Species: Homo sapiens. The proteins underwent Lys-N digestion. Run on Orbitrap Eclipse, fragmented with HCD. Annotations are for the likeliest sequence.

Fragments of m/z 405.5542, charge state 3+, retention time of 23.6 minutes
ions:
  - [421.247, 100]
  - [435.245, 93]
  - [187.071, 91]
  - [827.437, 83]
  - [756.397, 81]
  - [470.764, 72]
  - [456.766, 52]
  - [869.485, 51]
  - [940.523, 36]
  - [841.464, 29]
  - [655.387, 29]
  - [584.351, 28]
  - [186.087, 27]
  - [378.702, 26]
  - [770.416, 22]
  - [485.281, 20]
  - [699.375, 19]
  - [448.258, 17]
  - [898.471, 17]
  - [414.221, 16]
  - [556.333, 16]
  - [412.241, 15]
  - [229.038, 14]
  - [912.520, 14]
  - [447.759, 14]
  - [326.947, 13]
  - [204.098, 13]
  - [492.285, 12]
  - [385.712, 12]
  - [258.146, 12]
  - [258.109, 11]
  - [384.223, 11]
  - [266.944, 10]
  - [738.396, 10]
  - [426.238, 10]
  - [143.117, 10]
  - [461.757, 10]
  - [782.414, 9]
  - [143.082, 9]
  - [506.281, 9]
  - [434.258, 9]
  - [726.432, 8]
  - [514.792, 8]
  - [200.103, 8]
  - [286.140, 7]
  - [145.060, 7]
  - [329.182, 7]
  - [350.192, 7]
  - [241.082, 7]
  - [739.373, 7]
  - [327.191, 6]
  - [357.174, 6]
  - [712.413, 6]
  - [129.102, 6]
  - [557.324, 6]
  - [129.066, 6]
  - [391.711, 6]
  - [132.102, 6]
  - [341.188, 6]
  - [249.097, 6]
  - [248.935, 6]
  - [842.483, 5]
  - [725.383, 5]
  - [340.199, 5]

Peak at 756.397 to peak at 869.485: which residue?
Subtraction gives 113.088, which matches the residue mass of leucine or isoleucine (L/I) (113.084).

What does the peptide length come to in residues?
A total of 12 residues.

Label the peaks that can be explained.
{"y2": 204.098, "b4": 485.281, "b5": 584.351, "b6": 699.375, "b6 2+": 350.192, "b7": 756.397, "b7 2+": 378.702, "b8": 869.485, "b8 2+": 435.245, "b9": 940.523, "b9 2+": 470.764, "b10 2+": 506.281, "y2-H2O": 186.087, "y2-NH3": 187.071, "y3-NH3": 258.109, "b6-H2O 2+": 341.188, "b7-NH3": 739.373, "b8-H2O 2+": 426.238, "b9-H2O 2+": 461.757, "a9": 912.520, "AA internal": 143.082, "AQ internal": 200.103, "N[Deamidated]GL internal": 286.140, "N[Deamidated]GLA internal": 357.174, "LAAQ internal": 384.223}

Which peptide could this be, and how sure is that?
KRAEVN[Deamidated]GLAAQG
Estimated probability: 0.99